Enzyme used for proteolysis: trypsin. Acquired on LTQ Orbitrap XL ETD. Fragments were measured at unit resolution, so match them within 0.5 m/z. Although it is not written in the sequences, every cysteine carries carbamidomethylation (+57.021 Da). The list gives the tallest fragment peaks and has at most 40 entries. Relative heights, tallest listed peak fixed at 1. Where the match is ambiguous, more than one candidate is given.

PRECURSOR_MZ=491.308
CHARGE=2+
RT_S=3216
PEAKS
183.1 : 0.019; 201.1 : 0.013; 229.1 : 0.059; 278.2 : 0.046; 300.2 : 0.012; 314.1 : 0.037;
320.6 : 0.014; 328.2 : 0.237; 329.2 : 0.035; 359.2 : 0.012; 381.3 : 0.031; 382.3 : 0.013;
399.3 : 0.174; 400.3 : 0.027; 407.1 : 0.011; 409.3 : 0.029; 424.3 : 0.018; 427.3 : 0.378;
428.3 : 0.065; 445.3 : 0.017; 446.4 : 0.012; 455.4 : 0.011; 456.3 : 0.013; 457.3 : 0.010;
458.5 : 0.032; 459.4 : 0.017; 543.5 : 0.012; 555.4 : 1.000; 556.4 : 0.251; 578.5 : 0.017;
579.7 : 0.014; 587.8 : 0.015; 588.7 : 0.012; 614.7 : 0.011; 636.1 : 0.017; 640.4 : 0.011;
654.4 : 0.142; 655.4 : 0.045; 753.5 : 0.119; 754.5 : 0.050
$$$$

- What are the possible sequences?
  LDVVPVALR, probability 99%

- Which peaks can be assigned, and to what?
  229.1 (b2) | 278.2 (y5^2) | 328.2 (b3) | 399.3 (a4) | 409.3 (b4-H2O) | 427.3 (b4) | 428.3 (b4 M+1) | 458.5 (y4) | 555.4 (y5) | 556.4 (y5 M+1) | 654.4 (y6) | 655.4 (y6 M+1) | 753.5 (y7) | 754.5 (y7 M+1)

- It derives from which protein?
  Vacuolar protein sorting-associated protein 13 VPS13 adaptor binding domain-containing protein (TCDM_08061, V5AT23), residues 1742 to 1750.

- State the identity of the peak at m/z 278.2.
  The peak at m/z 278.2 is y5^2: the last 5 residues (PVALR), charge 2+.

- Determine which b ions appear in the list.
  b2, b3 and b4.